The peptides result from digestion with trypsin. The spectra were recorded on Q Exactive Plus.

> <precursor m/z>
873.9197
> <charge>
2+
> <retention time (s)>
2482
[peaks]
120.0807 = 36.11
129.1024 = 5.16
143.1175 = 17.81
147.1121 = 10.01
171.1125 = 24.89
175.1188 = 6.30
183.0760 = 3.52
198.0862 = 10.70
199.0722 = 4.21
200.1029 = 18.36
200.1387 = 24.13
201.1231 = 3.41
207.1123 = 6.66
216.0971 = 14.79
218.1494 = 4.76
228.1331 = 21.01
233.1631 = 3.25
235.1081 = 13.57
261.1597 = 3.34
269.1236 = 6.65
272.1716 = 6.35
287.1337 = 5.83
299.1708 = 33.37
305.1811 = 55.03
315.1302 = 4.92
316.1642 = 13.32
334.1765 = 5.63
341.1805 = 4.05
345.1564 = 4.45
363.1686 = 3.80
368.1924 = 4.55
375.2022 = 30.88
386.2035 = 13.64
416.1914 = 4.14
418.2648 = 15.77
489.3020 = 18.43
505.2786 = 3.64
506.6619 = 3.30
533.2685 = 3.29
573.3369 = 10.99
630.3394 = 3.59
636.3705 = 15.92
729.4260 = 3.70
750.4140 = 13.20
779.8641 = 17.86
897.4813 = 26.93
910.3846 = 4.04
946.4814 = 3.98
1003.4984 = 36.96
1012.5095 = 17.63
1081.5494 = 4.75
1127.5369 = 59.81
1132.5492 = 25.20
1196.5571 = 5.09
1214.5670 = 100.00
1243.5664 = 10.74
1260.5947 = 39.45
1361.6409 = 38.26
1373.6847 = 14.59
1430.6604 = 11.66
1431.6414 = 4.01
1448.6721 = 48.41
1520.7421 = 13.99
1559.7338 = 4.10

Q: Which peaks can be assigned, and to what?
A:
120.0807	imm(F)
129.1024	y1-H2O
143.1175	a2
147.1121	y1
171.1125	b2
198.0862	int QS-H2O
200.1029	int AQ
200.1387	y2-H2O
201.1231	y2-NH3
207.1123	int SF-CO
216.0971	int QS
218.1494	y2
235.1081	int SF
269.1236	int AQS-H2O
287.1337	int AQS
299.1708	b3
305.1811	y3
345.1564	int QSF-H2O
363.1686	int QSF
368.1924	b4-H2O
386.2035	b4
418.2648	y4
489.3020	y5
505.2786	a5
533.2685	b5
636.3705	y6
750.4140	y7
779.8641	y14-H2O++
897.4813	y8
1012.5095	y9
1127.5369	y10
1196.5571	y11-H2O
1214.5670	y11
1361.6409	y12
1430.6604	y13-H2O
1431.6414	y13-NH3
1448.6721	y13

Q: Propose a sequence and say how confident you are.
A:
- VAQSFSN(deam)DFNFAISAK (firm)

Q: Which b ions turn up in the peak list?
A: b2, b3, b4 and b5.

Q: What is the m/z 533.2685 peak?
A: m/z 533.2685 is b5: the first 5 residues (VAQSF), charge 1+.

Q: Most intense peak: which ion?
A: m/z 1214.5670 is y11: the last 11 residues (SNDFNFAISAK), charge 1+.

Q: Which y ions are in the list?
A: y1, y2, y3, y4, y5, y6, y7, y8, y9, y10, y11, y12 and y13.